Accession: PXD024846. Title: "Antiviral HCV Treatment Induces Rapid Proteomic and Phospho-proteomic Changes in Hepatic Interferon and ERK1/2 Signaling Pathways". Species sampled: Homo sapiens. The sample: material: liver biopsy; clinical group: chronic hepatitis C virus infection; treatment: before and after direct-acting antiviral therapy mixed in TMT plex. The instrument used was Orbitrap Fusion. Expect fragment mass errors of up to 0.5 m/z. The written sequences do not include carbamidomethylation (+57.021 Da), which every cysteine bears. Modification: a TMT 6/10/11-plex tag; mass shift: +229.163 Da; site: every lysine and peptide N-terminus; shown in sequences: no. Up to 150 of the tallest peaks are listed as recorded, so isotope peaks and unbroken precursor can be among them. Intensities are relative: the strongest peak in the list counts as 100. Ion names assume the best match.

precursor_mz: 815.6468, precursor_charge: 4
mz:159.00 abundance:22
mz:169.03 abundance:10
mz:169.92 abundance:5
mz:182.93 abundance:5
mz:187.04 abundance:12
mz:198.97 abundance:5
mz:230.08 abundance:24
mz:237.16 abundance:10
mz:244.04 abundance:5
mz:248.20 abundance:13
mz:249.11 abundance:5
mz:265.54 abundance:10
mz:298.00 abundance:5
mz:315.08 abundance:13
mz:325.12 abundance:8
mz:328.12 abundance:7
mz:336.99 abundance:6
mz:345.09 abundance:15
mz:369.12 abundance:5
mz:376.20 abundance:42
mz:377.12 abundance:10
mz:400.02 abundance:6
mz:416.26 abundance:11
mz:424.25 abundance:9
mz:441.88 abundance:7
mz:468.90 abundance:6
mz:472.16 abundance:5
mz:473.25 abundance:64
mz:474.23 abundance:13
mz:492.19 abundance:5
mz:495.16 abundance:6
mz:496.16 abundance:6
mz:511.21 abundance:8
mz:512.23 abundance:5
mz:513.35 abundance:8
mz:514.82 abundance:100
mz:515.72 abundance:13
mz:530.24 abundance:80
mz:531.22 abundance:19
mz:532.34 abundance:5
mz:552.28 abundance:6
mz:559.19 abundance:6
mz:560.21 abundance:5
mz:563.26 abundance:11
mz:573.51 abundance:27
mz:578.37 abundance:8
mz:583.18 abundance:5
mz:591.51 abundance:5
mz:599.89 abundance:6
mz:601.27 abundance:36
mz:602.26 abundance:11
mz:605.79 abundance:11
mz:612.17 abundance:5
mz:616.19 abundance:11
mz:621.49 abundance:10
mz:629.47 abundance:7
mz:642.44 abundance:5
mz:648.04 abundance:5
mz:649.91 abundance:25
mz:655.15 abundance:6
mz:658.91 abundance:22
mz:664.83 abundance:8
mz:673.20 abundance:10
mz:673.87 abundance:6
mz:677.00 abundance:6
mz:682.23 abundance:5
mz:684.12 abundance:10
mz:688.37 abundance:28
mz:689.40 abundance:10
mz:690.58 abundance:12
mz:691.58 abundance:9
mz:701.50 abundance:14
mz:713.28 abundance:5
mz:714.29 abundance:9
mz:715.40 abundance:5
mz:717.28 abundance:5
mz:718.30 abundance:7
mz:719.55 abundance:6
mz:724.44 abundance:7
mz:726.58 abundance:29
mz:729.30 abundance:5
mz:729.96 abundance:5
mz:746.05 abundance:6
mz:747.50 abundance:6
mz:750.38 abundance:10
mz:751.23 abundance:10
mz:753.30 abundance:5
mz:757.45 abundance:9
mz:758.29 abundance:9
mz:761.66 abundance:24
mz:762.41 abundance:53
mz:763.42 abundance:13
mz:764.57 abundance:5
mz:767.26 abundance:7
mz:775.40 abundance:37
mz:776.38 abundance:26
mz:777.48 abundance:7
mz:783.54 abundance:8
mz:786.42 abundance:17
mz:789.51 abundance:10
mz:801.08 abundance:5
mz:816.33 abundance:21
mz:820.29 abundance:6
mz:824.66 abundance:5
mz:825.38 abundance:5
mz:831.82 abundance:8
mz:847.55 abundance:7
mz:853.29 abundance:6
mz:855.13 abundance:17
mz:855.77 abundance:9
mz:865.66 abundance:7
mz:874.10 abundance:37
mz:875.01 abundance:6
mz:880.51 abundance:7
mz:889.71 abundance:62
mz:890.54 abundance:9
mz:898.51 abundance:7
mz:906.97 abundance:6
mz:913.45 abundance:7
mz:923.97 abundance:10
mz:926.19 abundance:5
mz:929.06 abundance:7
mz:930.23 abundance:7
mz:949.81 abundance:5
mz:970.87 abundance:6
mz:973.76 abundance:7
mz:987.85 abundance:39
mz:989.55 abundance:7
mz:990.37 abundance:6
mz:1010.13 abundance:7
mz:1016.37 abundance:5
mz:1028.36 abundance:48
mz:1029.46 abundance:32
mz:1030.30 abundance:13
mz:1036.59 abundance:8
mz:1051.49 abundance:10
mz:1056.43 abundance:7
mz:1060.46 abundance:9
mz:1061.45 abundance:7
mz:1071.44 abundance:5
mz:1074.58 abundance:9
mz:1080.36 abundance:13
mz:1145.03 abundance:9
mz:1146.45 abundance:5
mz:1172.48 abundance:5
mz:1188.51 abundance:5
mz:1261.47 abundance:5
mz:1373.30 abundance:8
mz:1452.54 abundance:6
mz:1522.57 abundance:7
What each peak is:
376.20,y1
473.25,y2
237.16,y2^2+
530.24,y3
601.27,y4
688.37,y5
775.40,y6
989.55,y8
1060.46,y9
1188.51,y10
345.09,b1
416.26,b2
913.45,b6
1028.36,b7
514.82,b7^2+
563.26,b8^2+
1522.57,b13
761.66,b13^2+
855.13,b14^2+
1036.59,b17^2+
889.71,b15-H3PO4^2+
987.85,b17-H3PO4^2+
1051.49,b18-H3PO4^2+
159.00,immonium W
377.12,y1 isotope
474.23,y2 isotope
531.22,y3 isotope
602.26,y4 isotope
689.40,y5 isotope
990.37,y8 isotope
1029.46,b7 isotope
1061.45,y9 isotope
Suggested sequence: DAPERDDPPASAAWS[Phospho]PVQADVSSAGPK, very strong
Monoisotopic mass: 3258.5600 Da; Precursor mass error: -0.6 ppm; Organism: Homo sapiens; Measured neutral mass: 3258.558 Da; Residues whose order the peaks leave open: P3-D6, P9-A13, S15-V17, D20-V21